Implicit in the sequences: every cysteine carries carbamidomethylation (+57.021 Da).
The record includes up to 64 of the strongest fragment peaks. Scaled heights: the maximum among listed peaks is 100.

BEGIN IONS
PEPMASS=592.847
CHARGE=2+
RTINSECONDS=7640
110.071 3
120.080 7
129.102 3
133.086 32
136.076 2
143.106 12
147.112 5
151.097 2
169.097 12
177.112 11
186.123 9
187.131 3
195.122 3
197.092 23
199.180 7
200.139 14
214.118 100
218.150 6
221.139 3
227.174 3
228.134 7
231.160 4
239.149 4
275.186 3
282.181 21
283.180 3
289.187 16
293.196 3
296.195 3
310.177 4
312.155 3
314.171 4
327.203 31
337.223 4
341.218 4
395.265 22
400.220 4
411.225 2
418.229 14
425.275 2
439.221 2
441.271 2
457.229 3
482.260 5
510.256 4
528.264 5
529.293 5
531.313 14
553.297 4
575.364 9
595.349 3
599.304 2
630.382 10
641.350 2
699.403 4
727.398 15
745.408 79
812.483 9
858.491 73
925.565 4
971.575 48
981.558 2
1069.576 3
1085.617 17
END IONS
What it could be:
* VNLLS(fo)VLEAAK - 90%
Molecular formula: C53H93N13O17
Share of listed intensity explained: 69%
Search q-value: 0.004
Source protein: Peroxiredoxin-like 2A (PRXL2A, Q9BRX8)
Order taken from the database: none
Ions assigned: 129.102 = y1-H2O, 147.112 = y1, 186.123 = a2, 197.092 = b2-NH3, 199.180 = int(LL-CO), 200.139 = y2-H2O, 214.118 = b2, 218.150 = y2, 227.174 = int(LL), 228.134 = int(NL), 289.187 = y3, 310.177 = b3-NH3, 314.171 = int(LEA), 327.203 = b3, 341.218 = int(NLL), 400.220 = y4-H2O, 418.229 = y4, 441.271 = int(LLS(fo)V), 457.229 = int(S(fo)VLE), 531.313 = y5, 630.382 = y6, 727.398 = y7-H2O, 745.408 = y7, 858.491 = y8, 971.575 = y9, 1085.617 = y10

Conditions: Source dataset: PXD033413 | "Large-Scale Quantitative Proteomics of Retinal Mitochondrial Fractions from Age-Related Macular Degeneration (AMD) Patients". Species: Homo sapiens. Proteins were proteolysed with trypsin. The experiment used Orbitrap Fusion Lumos as its mass spectrometer.